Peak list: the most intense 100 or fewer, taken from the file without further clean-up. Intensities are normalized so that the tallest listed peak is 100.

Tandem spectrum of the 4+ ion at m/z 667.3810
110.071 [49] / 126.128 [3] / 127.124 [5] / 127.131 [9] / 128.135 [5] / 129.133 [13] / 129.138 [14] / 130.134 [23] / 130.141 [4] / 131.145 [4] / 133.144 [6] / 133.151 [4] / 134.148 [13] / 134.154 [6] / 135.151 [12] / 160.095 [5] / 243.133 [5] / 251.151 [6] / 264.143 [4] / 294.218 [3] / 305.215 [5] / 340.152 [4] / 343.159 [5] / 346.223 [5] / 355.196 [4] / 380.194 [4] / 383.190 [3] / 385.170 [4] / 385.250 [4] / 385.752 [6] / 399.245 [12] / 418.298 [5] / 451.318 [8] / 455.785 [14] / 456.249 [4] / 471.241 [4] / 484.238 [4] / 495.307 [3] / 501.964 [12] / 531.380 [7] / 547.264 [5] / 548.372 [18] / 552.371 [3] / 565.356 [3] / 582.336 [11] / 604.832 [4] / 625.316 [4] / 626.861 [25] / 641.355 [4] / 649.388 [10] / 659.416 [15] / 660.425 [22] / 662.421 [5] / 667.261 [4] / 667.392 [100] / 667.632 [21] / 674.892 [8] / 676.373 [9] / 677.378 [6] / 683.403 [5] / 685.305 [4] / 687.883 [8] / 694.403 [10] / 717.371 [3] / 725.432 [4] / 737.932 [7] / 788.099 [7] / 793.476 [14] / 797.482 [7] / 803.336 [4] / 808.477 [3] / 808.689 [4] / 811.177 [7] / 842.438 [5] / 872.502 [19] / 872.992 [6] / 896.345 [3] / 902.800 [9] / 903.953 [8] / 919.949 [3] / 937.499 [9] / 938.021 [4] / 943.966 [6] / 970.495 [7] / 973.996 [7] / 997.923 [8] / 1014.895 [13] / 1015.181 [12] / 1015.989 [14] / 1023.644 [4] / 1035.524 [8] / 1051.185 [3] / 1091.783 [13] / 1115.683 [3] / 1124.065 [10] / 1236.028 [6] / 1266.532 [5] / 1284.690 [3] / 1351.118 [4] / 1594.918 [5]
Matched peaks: y1 (451.318) | y3 (694.403) | y4 (793.476) | b1 (418.298) | b2 (531.380) | b3 (660.425) | b4 (797.482) | b4^2 (399.245) | b5^2 (455.785) | b6 (1023.644) | b8^2 (626.861) | b9^2 (683.403) | b11^2 (808.477) | b12^2 (872.992) | b12^3 (582.336) | y8-17 (1284.690) | b9-17^2 (674.892) | int(LND) (343.159) | int(LEH) (380.194) | int(LEEV) (471.241) | imm(H) (110.071) | tag ion (305.215) | reporter (126.128) | reporter (127.124) | reporter (127.131) | reporter (128.135) | reporter (129.133) | reporter (129.138) | reporter (130.134) | reporter (130.141) | reporter (131.145) | reporter (133.144) | reporter (133.151) | reporter (134.148) | reporter (134.154) | reporter (135.151)
Rank 1: (+304.21)-ILEHLLNDLHLEEVQDK(+304.21), 0.99
PTMs: a TMTpro tag on the N-terminus and a TMTpro tag on K17
Chemical formula: C107[13C]14H198N26[15N]4O36
Monoisotopic mass: 2665.4936 Da
Mass error: +0.5 ppm
Bonds covered: 13 of 16
Protein: Rap guanine nucleotide exchange factor 5 (RAPGEF5, Q92565)
Protein positions: 80-96
Species: Homo sapiens
Residues the ladder does not order: N7-D8, H10-L11, Q15-D16

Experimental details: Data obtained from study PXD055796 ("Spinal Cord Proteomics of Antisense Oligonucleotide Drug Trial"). Source species: Homo sapiens. Sample conditions: run type: fraction series; material: spinal cord tissue; extract: high-pH reversed-phase peptide fraction; fraction: 05. Protease for the digest: trypsin. The fragmentation method was HCD, and the measurements were made on Orbitrap Astral.